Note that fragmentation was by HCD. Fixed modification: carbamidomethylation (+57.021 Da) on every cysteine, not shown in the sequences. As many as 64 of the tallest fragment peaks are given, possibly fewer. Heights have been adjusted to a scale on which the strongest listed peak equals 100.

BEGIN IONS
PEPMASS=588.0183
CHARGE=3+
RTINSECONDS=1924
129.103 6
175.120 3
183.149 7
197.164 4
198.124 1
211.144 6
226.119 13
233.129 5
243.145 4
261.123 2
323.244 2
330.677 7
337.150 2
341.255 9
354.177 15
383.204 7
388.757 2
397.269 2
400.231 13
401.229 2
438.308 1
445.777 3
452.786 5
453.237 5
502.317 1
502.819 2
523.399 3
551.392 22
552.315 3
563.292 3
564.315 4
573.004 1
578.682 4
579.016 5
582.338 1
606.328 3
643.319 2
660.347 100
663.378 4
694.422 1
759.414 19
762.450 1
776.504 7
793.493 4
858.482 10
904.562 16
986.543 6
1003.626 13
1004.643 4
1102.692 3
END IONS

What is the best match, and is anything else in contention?
KVLPIPQQVVPYPQR (confidence 0.99)

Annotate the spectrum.
- 175.120: y_1
- 400.231: y_3
- 563.292: y_4
- 660.347: y_5
- 330.677: y_5 2+
- 759.414: y_6
- 858.482: y_7
- 986.543: y_8
- 606.328: y_10 2+
- 341.255: b_3
- 438.308: b_4
- 551.392: b_5
- 776.504: b_7
- 388.757: b_7 2+
- 904.562: b_8
- 452.786: b_8 2+
- 1003.626: b_9
- 502.317: b_9 2+
- 1102.692: b_10
- 383.204: y_3-NH3
- 643.319: y_5-NH3
- 211.144: b_2-NH3
- 323.244: b_3-H2O
- 523.399: a_5
- 582.338: prec-NH3 3+
- 198.124: internal PQ-CO
- 226.119: internal PQ
- 233.129: internal PY-CO
- 261.123: internal PY
- 354.177: internal PQQ
- 552.315: internal PQQVV
- 564.315: internal PIPQQ
- 663.378: internal PIPQQV

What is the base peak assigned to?
The m/z 660.347 peak is y_5, meaning the last 5 residues (PYPQR), charge 1+.

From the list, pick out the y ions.
y1, y3, y4, y5, y6, y7, y8 and y10.

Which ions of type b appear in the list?
b3, b4, b5, b7, b8, b9 and b10.

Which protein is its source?
Beta-casein (CSN2, P05814), residues 175 to 189.